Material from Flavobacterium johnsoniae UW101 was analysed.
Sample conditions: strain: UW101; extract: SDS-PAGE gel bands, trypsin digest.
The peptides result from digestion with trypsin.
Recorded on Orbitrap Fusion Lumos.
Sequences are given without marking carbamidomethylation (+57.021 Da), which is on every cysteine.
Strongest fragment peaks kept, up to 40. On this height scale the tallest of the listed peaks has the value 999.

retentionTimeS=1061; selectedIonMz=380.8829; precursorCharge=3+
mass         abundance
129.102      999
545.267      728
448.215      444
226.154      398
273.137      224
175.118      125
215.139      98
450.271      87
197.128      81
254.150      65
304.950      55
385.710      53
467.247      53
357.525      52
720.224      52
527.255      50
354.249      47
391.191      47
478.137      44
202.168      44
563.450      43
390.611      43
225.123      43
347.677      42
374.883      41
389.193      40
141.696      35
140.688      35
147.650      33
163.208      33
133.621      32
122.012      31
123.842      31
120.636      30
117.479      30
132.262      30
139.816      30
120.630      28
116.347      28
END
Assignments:
y1 +R 175.12
y3 +SE 391.19
y4 +G 448.22
y5 +P 545.27
y5 2+ 273.14
y7 2+ +PK 385.71
y5-H2O 527.26
b2-H2O 225.12
b4-H2O 450.27
a2 215.14
p-H2O 3+ 374.88
internal KP 226.15
internal KPK 354.25
Putative IDs:
- ELKPKPGSER (confidence 99%)
PTMs: none
Molecular formula: C49H85N15O16
Calculated mass: 1139.6299 Da
Bonds covered: 5 of 9
Protein match: DUF4393 domain-containing protein (Fjoh_4287, A5FBW8)
Residues: 19-28
Protein's organism: Flavobacterium johnsoniae
Neutral mass: 1139.627 Da
Order not shown by the fragments: E1-K3, P4-K5, S8-E9